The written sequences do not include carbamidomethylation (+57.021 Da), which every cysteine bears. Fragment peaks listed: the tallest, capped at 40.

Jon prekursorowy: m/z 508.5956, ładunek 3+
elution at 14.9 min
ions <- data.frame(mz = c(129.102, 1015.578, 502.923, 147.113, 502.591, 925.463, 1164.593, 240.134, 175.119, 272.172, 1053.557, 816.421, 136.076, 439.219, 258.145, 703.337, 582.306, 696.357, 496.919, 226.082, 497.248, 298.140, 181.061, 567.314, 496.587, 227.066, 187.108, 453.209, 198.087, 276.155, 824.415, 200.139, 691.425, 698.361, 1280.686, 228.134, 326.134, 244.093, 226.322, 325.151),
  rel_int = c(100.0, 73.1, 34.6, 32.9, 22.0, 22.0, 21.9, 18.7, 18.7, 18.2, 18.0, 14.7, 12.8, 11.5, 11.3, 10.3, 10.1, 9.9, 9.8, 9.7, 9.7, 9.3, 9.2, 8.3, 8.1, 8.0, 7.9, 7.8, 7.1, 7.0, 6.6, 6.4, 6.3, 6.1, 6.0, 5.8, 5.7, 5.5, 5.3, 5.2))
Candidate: QDVQKTQEKYEK
How sure: firm, 99%
Formula: C65H106N18O24
Calculated monoisotopic mass: 1522.7627 Da
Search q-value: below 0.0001
Source protein: Protein kinase C and casein kinase substrate in neurons protein 1 (Pacsin1, Q9Z0W5)
Organism: Rattus norvegicus
Measured neutral mass: 1522.765 Da
Residues the ladder does not order: V3-Q4
Annotation: y1-H2O = 129.102, Y immonium = 136.076, y1 = 147.113, int(VQ-CO) = 200.139, b2-H2O = 226.082, b2-NH3 = 227.066, int(VQ) = 228.134, b2 = 244.093, y2-H2O = 258.145, y2 = 276.155, b3-H2O = 325.151, b3-NH3 = 326.134, y3 = 439.219, b4-H2O = 453.209, p-H2O 3+ = 502.591, p-NH3 3+ = 502.923, y4 = 567.314, y9-H2O 2+ = 582.306, y5 = 696.357, y11 2+ = 698.361, y6 = 824.415, y7 = 925.463, y8 = 1053.557, y9-NH3 = 1164.593, y10 = 1280.686

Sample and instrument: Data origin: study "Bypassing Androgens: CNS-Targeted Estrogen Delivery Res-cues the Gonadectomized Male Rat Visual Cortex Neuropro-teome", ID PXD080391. Sample: Rattus norvegicus. Conditions of this sample: strain: Brown Norway; material: visual cortex; treatment: orchiectomy. Digest: trypsin. Instrument used: Orbitrap Exploris 480.